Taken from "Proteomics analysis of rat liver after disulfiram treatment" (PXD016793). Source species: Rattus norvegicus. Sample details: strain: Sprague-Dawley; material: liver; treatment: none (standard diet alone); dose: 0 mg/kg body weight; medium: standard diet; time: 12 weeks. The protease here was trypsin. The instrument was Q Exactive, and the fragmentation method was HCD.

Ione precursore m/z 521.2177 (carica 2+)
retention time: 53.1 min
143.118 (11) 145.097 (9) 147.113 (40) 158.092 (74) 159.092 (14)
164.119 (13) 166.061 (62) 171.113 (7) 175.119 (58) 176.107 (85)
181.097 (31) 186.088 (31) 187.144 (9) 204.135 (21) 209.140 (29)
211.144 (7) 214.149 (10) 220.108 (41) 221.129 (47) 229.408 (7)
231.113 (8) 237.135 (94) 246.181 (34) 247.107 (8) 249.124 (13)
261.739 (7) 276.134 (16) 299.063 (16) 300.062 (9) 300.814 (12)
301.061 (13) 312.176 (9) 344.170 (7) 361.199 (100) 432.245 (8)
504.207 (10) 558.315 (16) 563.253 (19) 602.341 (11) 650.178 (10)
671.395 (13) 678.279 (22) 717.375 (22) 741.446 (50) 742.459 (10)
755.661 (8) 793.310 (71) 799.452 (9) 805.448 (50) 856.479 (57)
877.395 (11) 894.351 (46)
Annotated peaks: 175.119 (y1); 361.199 (y2); 563.253 (y4); 678.279 (y5); 793.310 (y6); 894.351 (y7); 249.124 (b2); 158.092 (y1-NH3); 344.170 (y2-NH3); 231.113 (b2-H2O); 221.129 (a2); 159.092 (imm(W))
Sequences that fit:
- FTDDSDWR (0.99)
Molecular formula: C45H60N12O17
Monoisotopic mass: 1040.4199 Da
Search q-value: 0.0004
Protein match: Transmembrane protein 176B (Tmem176b, Q925D4)
Measured neutral mass: 1040.421 Da